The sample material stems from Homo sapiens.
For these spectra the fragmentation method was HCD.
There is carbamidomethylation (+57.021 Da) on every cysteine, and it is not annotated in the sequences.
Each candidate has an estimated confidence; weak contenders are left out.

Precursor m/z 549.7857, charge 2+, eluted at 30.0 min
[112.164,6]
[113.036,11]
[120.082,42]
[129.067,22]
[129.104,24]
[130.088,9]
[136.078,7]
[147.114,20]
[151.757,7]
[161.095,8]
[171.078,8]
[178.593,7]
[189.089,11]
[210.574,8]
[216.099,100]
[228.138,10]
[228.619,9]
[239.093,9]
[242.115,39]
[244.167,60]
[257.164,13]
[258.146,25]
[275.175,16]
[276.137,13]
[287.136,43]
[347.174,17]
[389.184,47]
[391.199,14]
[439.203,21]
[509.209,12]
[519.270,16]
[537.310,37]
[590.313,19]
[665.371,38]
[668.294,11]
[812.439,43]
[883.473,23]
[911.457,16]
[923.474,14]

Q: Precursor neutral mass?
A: 1097.557 Da. Working: subtract the proton mass 1.00728 from the m/z, then multiply by 2.

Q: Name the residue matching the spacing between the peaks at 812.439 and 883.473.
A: Measured gap 71.034 versus residue mass 71.037: a match to alanine (A).

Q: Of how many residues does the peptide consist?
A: The peptide is 9 residues long.

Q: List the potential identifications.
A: {"TNAFQYVQK": "99%"}

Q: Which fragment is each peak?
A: y1 = 147.114; y2 = 275.175; y4 = 537.310; y5 = 665.371; y6 = 812.439; y7 = 883.473; b2 = 216.099; b3 = 287.136; y1-H2O = 129.104; y1-NH3 = 130.088; y2-H2O = 257.164; y2-NH3 = 258.146; int. VQ = 228.138; int. FQ = 276.137; int. AFQ = 347.174; int. QYV = 391.199; int. FQY = 439.203; imm(F) = 120.082; imm(Y) = 136.078

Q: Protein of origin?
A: Cathepsin K (CTSK, P43235), residues 183 to 191.